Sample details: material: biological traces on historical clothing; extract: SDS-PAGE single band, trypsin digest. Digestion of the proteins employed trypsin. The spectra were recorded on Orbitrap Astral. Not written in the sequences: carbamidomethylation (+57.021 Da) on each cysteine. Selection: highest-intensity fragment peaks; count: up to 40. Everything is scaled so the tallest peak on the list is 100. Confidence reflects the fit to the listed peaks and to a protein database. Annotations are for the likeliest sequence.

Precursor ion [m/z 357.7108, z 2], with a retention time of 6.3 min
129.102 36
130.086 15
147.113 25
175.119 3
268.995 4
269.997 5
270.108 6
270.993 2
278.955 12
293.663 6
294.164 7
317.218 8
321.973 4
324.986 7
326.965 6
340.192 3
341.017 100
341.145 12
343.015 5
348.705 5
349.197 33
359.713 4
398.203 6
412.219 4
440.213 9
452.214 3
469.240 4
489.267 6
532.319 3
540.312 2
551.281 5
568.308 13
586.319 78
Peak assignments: {"129.102": "y1-H2O", "130.086": "y1-NH3", "147.113": "y1", "270.108": "internal-PGD", "293.663": "y6 2+", "317.218": "y3", "341.145": "internal-PGDA", "348.705": "parent-H2O 2+", "349.197": "parent-NH3 2+", "398.203": "b4", "440.213": "internal-PGDAV", "452.214": "b5-NH3", "469.240": "b5", "489.267": "y5", "540.312": "a6", "551.281": "b6-NH3", "568.308": "b6", "586.319": "y6"}
Candidate: KPGDAVK
Estimated probability: 0.95
PTMs: none | Formula: C31H55N9O10 | Calculated monoisotopic mass: 713.4072 Da | Error: -0.2 ppm | Explained intensity: 62% | Stretches of unproven order: G3-D4